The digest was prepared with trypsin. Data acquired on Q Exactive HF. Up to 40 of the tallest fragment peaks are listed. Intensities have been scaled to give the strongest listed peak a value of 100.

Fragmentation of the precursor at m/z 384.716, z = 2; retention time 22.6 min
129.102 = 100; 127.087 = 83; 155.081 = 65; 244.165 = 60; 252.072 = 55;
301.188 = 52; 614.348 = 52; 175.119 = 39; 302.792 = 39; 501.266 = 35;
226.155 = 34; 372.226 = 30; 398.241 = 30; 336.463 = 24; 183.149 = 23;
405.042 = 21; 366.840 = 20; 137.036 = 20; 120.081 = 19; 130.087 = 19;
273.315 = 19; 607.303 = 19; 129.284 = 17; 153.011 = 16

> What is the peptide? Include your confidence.
GPIEAGPK (confidence 0.99)

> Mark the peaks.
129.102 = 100 [y1-H2O+]; 127.087 = 83 [a2+]; 155.081 = 65 [b2+]; 244.165 = 60 [y2+]; 252.072 = 55 [?];
301.188 = 52 [y3+]; 614.348 = 52 [y6+]; 175.119 = 39 [?]; 302.792 = 39 [?]; 501.266 = 35 [y5+];
226.155 = 34 [y2-H2O+]; 372.226 = 30 [y4+]; 398.241 = 30 [?]; 336.463 = 24 [?]; 183.149 = 23 [?];
405.042 = 21 [?]; 366.840 = 20 [?]; 137.036 = 20 [?]; 120.081 = 19 [?]; 130.087 = 19 [y1-NH3+];
273.315 = 19 [?]; 607.303 = 19 [?]; 129.284 = 17 [?]; 153.011 = 16 [?]

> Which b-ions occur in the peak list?
b2.

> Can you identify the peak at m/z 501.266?
You are looking at y5+ at m/z 501.266, which corresponds to the last 5 residues (EAGPK), charge 1+.